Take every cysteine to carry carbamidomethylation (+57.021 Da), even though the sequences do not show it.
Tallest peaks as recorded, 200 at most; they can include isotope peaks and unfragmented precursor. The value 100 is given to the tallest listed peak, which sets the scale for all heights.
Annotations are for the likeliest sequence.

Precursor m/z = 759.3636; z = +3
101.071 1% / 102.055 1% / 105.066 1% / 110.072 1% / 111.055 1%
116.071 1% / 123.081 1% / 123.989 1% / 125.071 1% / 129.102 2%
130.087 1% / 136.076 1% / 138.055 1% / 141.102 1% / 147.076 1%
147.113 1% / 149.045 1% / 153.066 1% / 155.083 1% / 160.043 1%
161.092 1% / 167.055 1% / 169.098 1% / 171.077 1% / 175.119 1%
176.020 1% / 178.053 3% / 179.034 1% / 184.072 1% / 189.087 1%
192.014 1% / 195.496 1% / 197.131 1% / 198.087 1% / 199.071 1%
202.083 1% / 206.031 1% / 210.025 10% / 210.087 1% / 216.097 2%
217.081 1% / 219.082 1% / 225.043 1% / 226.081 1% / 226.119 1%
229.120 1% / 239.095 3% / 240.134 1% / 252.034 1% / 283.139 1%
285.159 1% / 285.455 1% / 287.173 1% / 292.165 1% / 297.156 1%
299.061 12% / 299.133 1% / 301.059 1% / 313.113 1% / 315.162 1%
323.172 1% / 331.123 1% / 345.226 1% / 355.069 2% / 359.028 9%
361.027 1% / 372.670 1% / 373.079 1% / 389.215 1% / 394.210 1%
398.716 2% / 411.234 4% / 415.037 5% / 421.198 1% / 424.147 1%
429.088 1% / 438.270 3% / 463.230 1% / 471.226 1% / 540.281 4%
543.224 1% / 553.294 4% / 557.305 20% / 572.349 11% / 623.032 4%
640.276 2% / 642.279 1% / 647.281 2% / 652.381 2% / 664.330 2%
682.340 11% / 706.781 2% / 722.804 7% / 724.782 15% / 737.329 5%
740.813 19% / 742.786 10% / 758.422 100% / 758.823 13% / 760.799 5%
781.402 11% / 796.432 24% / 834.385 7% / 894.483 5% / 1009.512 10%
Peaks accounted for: 147.08 y1 +Q | 389.22 y3 +NK | 557.31 y5 +PA | 796.43 y8 +PAA | 398.72 y8 2+ | 216.10 b3 +GSA | 315.16 b4 +V | 647.28 b8 | 540.28 y5-NH3 | 198.09 b3-H2O | 297.16 b4-H2O | 287.17 a4 | 240.13 PAA internal | 283.14 PAN internal | 292.17 PPP internal | 323.17 PPQ internal | 394.21 PPQA internal | 411.23 PANK internal | 543.22 PQAMD internal | 640.28 PPQAMD internal | 101.07 imm(Q)
Ranking:
  GSAVAM[Oxidation]GGPPPPQAMDPAAPANKQ (0.85)
PTMs: oxidation on M6
Formula: C96H154N28O32S2
Theoretical neutral mass: 2275.0725 Da
Precursor mass error: -1.6 ppm
Explained intensity: 19%
Neutral mass: 2275.069 Da
Order not fixed by the main ion series: G1-A3, A5-G8, P9-D16, P17-A19, P20-A21, N22-K23

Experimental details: The sample comes from Chlamydomonas reinhardtii. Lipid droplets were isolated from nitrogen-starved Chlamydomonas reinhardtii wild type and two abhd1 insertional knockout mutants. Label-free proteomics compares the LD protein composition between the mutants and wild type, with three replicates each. The sample: material: isolated lipid droplets; treatment: nitrogen starvation; genotype: wild type. Protein cleavage by trypsin. Which instrument? Q Exactive HF.